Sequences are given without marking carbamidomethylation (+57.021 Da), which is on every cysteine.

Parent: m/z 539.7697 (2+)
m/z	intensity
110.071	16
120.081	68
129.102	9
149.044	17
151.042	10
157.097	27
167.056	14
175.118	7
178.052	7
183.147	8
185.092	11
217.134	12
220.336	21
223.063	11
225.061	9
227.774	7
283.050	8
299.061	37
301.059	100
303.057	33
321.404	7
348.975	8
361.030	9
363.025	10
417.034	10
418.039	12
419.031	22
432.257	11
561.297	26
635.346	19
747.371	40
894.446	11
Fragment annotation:
y1	175.118
y4	432.257
y5	561.297
y6	747.371
y7	894.446
b2	185.092
a2	157.097
imm(F)	120.081
Proposed peptides:
1) SPFWESLGR | firm
Mass error: +0.5 ppm

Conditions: The peptides result from digestion with trypsin. The measurements were made on Orbitrap Fusion. The software merged each recognised isotope cluster into one peak at charge 1.